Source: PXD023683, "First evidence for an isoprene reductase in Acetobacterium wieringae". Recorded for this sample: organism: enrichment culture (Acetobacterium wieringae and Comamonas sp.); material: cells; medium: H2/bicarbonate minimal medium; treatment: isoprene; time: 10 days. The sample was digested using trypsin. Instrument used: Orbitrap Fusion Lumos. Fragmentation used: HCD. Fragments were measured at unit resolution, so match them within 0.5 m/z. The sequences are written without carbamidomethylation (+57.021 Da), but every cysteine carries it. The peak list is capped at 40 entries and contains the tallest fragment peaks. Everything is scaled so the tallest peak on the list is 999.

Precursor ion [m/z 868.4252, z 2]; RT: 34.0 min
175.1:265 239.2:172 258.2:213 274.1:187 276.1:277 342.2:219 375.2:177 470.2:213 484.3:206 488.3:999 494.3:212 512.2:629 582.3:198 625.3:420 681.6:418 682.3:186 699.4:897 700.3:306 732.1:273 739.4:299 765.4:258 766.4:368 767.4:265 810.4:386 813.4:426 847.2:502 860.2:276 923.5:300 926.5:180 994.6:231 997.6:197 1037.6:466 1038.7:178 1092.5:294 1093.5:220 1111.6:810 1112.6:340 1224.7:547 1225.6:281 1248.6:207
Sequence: [+43.0058]-MVTHINALNPNPDEK (0.90)
Chemical formula: C73H118N22O25S
Monoisotopic mass: 1734.8359 Da
Precursor mass error: -0.0 ppm
Intensity explained: 76%
Bond coverage: 11 of 14
Measured neutral mass: 1734.836 Da
Marked peaks: 175.1 [b1] | 258.2 [y2-H2O] | 274.1 [b2] | 276.1 [y2] | 375.2 [b3] | 470.2 [y4-H2O] | 484.3 [a4] | 488.3 [y4] | 494.3 [b4-H2O] | 512.2 [b4] | 625.3 [b5] | 681.6 [y12²⁺] | 699.4 [y6] | 700.3 [y6 iso1] | 732.1 [y13²⁺] | 739.4 [b6] | 810.4 [b7] | 813.4 [y7] | 923.5 [b8] | 926.5 [y8] | 997.6 [y9] | 1037.6 [b9] | 1038.7 [b9 iso1] | 1111.6 [y10] | 1112.6 [y10 iso1] | 1224.7 [y11] | 1225.6 [y11 iso1] | 1248.6 [b11]